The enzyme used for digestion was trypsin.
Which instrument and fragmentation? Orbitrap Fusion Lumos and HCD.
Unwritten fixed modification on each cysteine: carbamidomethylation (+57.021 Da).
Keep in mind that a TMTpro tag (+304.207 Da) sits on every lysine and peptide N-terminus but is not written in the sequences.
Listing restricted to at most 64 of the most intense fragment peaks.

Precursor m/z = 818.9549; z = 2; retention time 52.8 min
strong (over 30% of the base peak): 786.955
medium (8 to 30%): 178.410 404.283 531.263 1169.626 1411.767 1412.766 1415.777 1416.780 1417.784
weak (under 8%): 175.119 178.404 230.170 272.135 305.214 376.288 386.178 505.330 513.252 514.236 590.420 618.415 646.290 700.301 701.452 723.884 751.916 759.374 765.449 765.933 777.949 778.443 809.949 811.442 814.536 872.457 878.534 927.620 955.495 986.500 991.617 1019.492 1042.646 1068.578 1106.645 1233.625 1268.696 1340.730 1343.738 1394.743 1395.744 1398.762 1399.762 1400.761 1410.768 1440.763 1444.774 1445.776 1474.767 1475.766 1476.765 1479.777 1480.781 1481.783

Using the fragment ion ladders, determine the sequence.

For the precursor at m/z 818.9549 in charge state 2+, the neutral mass is 1635.895 Da.

The y series goes from the C-terminus, and its starting value is water plus a proton (19.018):
y1 175.119: +156.101 = R
y(n) 531.263: +356.144 = residues left unassigned
y(n) 646.290: +115.027 = D
y(n) 759.374: +113.084 = L/I
y(n) 872.457: +113.083 = L/I
y(n) 1019.492: +147.035 = M(+15.99)
y(n) 1233.625: +214.133 = a gap that could be L/I + T
From: last y ion; to: whole peptide (MH+); difference: 403.28 = V with the terminal +304.21

b fragments, read from the N-terminus, starting with one proton (1.007):
b1 404.283: +403.276 = V with the terminal +304.21
b2 505.330: +101.047 = T
b3 618.415: +113.085 = L/I
b4 765.449: +147.034 = M(+15.99)
b5 878.534: +113.085 = L/I
b6 991.617: +113.083 = L/I
b7 1106.645: +115.028 = D

Sequence with mass gaps: VTLM[Oxidation]LLD{356.144}R. L stands for leucine or isoleucine, which have the same mass.

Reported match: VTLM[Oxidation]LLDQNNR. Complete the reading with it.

- QNN: calculated 356.144, observed 356.144
Its calculated mass is 1635.894 Da, and the precursor gives 1635.895.

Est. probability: 99%
Peaks accounted for:
175.119 y1
531.263 y4
646.290 y5
759.374 y6
872.457 y7
1019.492 y8
1233.625 y10
404.283 b1
505.330 b2
618.415 b3
765.449 b4
878.534 b5
991.617 b6
1106.645 b7
272.135 y2-NH3
386.178 y3-NH3
513.252 y4-H2O
514.236 y4-NH3
955.495 y8-CH4SO
1068.578 y9-CH4SO
1169.626 y10-CH4SO
701.452 b4-CH4SO
814.536 b5-CH4SO
927.620 b6-CH4SO
1042.646 b7-CH4SO
1444.774 b10-H2O
376.288 a1
590.420 a3
786.955 precursor-CH4SO^2+
809.949 precursor-H2O^2+
305.214 tag ion
1445.776 b10-H2O isotope